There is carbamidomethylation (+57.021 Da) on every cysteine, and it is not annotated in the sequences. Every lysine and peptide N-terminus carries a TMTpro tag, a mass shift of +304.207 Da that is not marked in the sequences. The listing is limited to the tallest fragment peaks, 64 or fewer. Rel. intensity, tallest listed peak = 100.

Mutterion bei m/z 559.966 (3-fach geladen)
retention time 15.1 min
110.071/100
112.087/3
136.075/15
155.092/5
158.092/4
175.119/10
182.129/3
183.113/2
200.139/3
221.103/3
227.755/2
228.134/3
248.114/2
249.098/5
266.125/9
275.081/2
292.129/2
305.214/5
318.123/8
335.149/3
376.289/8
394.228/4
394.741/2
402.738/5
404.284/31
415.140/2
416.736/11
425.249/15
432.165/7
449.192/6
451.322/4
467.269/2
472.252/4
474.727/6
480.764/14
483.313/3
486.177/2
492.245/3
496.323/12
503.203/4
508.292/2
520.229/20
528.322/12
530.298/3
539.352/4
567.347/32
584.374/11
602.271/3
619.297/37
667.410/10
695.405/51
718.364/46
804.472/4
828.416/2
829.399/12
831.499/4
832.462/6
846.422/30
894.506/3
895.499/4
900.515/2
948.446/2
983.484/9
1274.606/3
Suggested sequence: VYQHQVVANCR 99%
PTMs: only the fixed ones
Share of listed intensity explained: 81%
Backbone bonds with an ion: 10 of 10
Protein's organism: Homo sapiens
Observed mass: 1676.876 Da
Assignments:
110.071/100 (imm(H))
112.087/3 (imm(R-NH3))
136.075/15 (imm(Y))
155.092/5 (?)
158.092/4 (y1-NH3)
175.119/10 (y1)
182.129/3 (?)
183.113/2 (?)
200.139/3 (internal QV-CO)
221.103/3 (?)
227.755/2 (?)
228.134/3 (internal QV)
248.114/2 (?)
249.098/5 (?)
266.125/9 (internal QH)
275.081/2 (internal NC)
292.129/2 (internal YQ)
305.214/5 (cleaved tag)
318.123/8 (y2-NH3)
335.149/3 (y2)
376.289/8 (a1)
394.228/4 (?)
394.741/2 (?)
402.738/5 (?)
404.284/31 (b1)
415.140/2 (?)
416.736/11 (b4++)
425.249/15 (?)
432.165/7 (y3-NH3)
449.192/6 (y3)
451.322/4 (?)
467.269/2 (?)
472.252/4 (b5-NH3++)
474.727/6 (?)
480.764/14 (b5++)
483.313/3 (?)
486.177/2 (?)
492.245/3 (y8++)
496.323/12 (?)
503.203/4 (y4-NH3)
508.292/2 (?)
520.229/20 (y4)
528.322/12 (?)
530.298/3 (b6++)
539.352/4 (a2)
567.347/32 (b2)
584.374/11 (?)
602.271/3 (y5-NH3)
619.297/37 (y5)
667.410/10 (a3)
695.405/51 (b3)
718.364/46 (y6)
804.472/4 (a4)
828.416/2 (?)
829.399/12 (y7-NH3)
831.499/4 (?)
832.462/6 (b4)
846.422/30 (y7)
894.506/3 (?)
895.499/4 (?)
900.515/2 (?)
948.446/2 (?)
983.484/9 (y8)
1274.606/3 (y10)

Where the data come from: In terms of species, the sample is from Homo sapiens. Experimental condition: material: cells. Digestion protease: trypsin. Peptide fragmentation: HCD.